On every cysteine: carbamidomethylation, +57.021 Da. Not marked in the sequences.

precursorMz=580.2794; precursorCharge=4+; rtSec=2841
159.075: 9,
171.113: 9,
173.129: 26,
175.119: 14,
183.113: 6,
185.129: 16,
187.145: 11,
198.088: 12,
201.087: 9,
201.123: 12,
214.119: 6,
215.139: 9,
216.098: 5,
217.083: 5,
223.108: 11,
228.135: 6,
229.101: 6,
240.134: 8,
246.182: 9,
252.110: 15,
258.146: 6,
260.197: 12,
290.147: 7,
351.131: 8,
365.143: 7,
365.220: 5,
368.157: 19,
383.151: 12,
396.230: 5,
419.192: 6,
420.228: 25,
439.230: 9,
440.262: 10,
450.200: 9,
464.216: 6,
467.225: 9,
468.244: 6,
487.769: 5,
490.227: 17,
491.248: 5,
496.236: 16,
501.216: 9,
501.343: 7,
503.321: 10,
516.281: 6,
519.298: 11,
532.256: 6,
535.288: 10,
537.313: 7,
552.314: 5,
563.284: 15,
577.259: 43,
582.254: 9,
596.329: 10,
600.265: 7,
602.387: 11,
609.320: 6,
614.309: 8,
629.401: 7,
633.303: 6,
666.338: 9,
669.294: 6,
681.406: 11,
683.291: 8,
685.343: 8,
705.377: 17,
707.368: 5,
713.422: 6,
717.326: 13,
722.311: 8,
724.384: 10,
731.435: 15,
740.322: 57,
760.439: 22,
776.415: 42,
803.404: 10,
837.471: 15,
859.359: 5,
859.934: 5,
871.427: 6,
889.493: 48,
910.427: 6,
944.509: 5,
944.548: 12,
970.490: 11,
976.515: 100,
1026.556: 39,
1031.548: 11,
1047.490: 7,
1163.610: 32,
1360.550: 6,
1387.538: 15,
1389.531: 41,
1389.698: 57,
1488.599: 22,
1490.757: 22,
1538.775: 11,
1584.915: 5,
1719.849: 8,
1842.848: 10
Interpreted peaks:
y2 +VK	246.182
y5 +GSL	503.321
y6 +V	602.387
y7 +E	731.435
b2 +HN	252.110
b3 +M	383.151
b4 +I	496.236
b5 +L	609.320
b6 +G	666.338
b7 +H	803.404
b12	1389.531
b13 +V	1488.599
y4-NH3++	215.139
y7-H2O	713.422
b3-H2O	365.143
a4	468.244
Sequence: HNMILGHESCGEVVEVGSLVK plus an aluminium ion in place of three protons (+23.958 Da), site not determined [low]

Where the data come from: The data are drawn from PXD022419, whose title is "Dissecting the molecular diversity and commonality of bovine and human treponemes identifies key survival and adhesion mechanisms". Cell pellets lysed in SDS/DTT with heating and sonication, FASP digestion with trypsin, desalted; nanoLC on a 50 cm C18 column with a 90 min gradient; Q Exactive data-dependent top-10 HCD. Conditions of this sample: organism: Treponema phagedenis; material: cell pellet. Peptides were generated by digestion with trypsin. Spectra were acquired on Q Exactive.